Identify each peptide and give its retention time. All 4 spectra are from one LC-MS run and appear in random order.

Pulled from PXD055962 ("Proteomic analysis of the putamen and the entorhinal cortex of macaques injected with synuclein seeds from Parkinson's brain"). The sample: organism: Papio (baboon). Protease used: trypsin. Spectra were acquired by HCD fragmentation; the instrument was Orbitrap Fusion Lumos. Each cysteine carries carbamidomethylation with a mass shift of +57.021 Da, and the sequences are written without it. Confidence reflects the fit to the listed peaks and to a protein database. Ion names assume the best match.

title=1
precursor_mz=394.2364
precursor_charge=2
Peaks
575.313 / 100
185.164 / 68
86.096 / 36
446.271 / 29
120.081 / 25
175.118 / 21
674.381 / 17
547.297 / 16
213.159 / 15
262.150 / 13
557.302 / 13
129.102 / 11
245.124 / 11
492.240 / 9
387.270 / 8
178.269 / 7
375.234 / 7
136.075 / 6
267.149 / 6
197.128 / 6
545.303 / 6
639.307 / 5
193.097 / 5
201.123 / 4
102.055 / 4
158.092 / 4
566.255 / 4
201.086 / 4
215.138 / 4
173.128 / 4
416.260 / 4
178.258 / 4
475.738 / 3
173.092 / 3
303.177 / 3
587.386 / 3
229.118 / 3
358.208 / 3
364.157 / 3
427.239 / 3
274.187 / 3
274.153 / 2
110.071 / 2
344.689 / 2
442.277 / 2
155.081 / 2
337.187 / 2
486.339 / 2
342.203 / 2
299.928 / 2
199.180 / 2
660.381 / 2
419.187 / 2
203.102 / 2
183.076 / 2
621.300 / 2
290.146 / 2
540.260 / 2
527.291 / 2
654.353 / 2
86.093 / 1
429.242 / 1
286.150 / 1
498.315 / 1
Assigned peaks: 175.118 [y1] | 262.150 [y2] | 375.234 [y3] | 446.271 [y4] | 575.313 [y5] | 674.381 [y6] | 213.159 [b2] | 342.203 [b3] | 158.092 [y1-NH3] | 245.124 [y2-NH3] | 358.208 [y3-NH3] | 429.242 [y4-NH3] | 557.302 [y5-H2O] | 185.164 [a2] | 173.092 [internal EA-CO] | 173.128 [internal IS-CO] | 183.076 [internal EA-H2O] | 201.086 [internal EA] | 201.123 [internal IS] | 229.118 [internal VE] | 86.096 [imm. L/I] | 102.055 [imm. E]
Potential peptides:
* LVEAISR [confident]
Recorded at 27.8 min

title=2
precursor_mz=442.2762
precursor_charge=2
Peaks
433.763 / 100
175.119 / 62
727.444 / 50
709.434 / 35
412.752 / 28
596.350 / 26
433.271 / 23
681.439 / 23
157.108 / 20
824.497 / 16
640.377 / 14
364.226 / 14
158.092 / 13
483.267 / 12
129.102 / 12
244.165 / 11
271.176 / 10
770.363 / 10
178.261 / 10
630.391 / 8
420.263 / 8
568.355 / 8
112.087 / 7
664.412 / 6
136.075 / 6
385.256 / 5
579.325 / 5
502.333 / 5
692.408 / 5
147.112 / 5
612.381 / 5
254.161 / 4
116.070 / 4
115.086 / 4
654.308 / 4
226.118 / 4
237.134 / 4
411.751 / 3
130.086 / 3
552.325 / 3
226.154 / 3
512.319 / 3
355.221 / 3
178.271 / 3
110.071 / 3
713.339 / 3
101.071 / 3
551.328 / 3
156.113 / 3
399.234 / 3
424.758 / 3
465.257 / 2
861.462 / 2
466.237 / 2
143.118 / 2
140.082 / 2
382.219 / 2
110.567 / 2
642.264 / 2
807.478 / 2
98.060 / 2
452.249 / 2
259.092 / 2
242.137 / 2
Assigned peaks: 175.119 [y1] | 502.333 [y4] | 630.391 [y5] | 727.444 [y6] | 364.226 [y6²⁺] | 254.161 [b2] | 382.219 [b3] | 483.267 [b4] | 242.137 [b4²⁺] | 596.350 [b5] | 709.434 [b6] | 355.221 [b6²⁺] | 157.108 [y1-H2O] | 158.092 [y1-NH3] | 271.176 [y2-NH3] | 612.381 [y5-H2O] | 237.134 [b2-NH3] | 465.257 [b4-H2O] | 466.237 [b4-NH3] | 579.325 [b5-NH3] | 692.408 [b6-NH3] | 568.355 [a5] | 681.439 [a6] | 433.271 [parent-H2O²⁺] | 433.763 [parent-NH3²⁺] | 226.118 [internal PQ] | 101.071 [imm. Q] | 112.087 [imm. R-NH3]
Potential peptides:
* RPQTLLR [confident]
Recorded at 20.9 min

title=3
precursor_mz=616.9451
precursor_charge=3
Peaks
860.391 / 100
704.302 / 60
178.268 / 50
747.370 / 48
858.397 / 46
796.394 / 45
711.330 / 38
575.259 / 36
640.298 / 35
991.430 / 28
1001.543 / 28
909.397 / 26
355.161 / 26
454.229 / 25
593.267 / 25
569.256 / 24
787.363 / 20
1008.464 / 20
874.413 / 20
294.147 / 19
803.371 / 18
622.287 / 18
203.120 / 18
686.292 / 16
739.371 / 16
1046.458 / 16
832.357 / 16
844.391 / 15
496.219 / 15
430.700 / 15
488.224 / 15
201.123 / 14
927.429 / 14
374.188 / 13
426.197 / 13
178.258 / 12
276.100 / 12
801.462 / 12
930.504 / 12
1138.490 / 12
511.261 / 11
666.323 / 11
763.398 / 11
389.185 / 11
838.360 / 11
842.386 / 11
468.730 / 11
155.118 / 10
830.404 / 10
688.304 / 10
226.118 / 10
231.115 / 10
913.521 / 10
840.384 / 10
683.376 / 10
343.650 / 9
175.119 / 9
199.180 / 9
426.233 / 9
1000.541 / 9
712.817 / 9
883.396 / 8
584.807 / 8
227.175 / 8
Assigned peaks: 294.147 [y2] | 488.224 [y4] | 575.259 [y5] | 704.302 [y6] | 803.371 [y7] | 860.391 [y8] | 430.700 [y8²⁺] | 991.430 [y9] | 496.219 [y9²⁺] | 1138.490 [y10] | 593.267 [y16³⁺] | 426.197 [b4] | 640.298 [b6] | 711.330 [b7] | 858.397 [b8] | 1046.458 [b10] | 511.261 [y5-CH4SO] | 686.292 [y6-H2O] | 343.650 [y6-H2O²⁺] | 739.371 [y7-CH4SO] | 796.394 [y8-CH4SO] | 842.386 [y8-H2O] | 927.429 [y9-CH4SO] | 832.357 [y15-NH3²⁺] | 622.287 [b6-H2O] | 840.384 [b8-H2O] | 830.404 [a8] | 226.118 [internal PQ] | 355.161 [internal PQE] | 454.229 [internal PQEV] | 569.256 [internal PQEVD]
Potential peptides:
* APQEVDAFMGVESGHM(ox)K [confident]
Recorded at 43.3 min

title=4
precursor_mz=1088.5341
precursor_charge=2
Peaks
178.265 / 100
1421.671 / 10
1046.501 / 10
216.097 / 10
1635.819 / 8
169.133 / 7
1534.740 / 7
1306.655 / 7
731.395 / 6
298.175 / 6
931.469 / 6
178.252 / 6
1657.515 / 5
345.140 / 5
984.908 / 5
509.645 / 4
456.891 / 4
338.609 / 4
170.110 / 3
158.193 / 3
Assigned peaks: 731.395 [y6] | 931.469 [y8] | 1046.501 [y9] | 1306.655 [y11] | 1421.671 [y12] | 1534.740 [y13] | 1635.819 [y14] | 216.097 [b2] | 345.140 [b3] | 298.175 [internal PVT]
Potential peptides:
* SQEPVTLDFLDAELENDIK [confident]
Recorded at 84.2 min